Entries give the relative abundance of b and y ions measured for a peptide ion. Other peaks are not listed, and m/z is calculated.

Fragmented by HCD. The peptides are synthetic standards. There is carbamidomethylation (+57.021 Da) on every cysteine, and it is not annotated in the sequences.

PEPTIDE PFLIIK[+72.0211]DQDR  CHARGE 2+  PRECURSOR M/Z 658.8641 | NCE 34
175.119 46 y1
245.128 100 b2
290.146 3 y2
358.213 68 b3
418.204 29 y3
423.719 3 y6^2
471.297 14 b4
533.231 16 y4
733.348 46 y5
846.432 92 y6
959.516 83 y7
1072.600 83 y8
1219.668 33 y9

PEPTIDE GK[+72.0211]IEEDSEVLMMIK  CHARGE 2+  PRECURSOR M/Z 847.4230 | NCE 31
147.113 28 y1
258.145 100 b2
260.197 19 y2
371.229 19 b3
475.756 6 y8^2
500.271 2 b4
522.278 24 y4
530.246 3 b9^2
635.362 2 y5
734.430 3 y6
950.505 13 y8
960.416 16 b8
1065.532 26 y9
1194.574 8 y10
1303.609 4 b11
1436.701 4 y12
1547.733 8 b13

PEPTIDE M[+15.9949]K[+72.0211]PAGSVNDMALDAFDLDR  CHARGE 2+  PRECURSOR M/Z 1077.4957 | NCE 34
175.119 59 y1
290.146 9 y2
348.159 76 b2
403.230 61 y3
445.212 14 b3
516.249 8 b4
518.257 16 y4
518.259 16 y9^2
573.270 4 b5
641.293 22 y11^2
665.325 16 y5
736.362 100 y6
851.389 40 y7
903.920 23 y17^2
964.473 38 y8
1035.510 48 y9
1166.551 53 y10
1281.578 25 y11
1395.621 61 y12
1494.689 24 y13
1581.721 17 y14
1638.743 33 y15
1709.780 13 y16
1806.833 86 y17

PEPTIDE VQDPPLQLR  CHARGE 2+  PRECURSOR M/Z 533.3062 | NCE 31
175.119 8 y1
228.134 24 b2
288.203 3 y2
313.703 3 y5^2
343.161 12 b3
362.229 29 y6^2
416.262 2 y3
419.743 1 y7^2
483.772 1 y8^2
529.346 2 y4
626.398 13 y5
650.351 1 b6
723.451 100 y6
778.409 1 b7
838.478 17 y7
891.493 1 b8
966.537 1 y8

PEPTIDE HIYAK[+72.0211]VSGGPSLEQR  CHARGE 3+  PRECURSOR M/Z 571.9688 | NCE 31
175.119 71 y1
251.150 66 b2
303.178 39 y2
343.187 51 b5^2
365.198 58 y6^2
392.721 9 b6^2
393.709 8 y7^2
414.214 19 b3
422.220 1 y8^2
432.220 27 y3
436.237 20 b7^2
464.748 20 b8^2
465.736 12 y9^2
485.251 29 b4
515.270 26 y10^2
541.785 3 b10^2
545.304 25 y4
632.336 36 y5
685.367 41 b5
729.389 61 y6
732.378 11 y13^2
784.435 25 b6
786.410 18 y7
843.432 76 y8
871.467 1 b7
928.489 11 b8
930.464 100 y9
985.510 27 b9
1029.532 13 y10

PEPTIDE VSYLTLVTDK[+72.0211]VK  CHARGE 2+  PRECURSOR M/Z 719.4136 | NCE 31
147.113 25 y1
187.108 17 b2
246.181 8 y2
350.171 40 b3
446.297 25 y3
463.255 6 b4
561.324 20 y4
564.303 6 b5
662.372 61 y5
761.440 85 y6
874.524 55 y7
877.503 2 b8
975.572 100 y8
1088.656 25 y9
1251.719 9 y10
1338.751 8 y11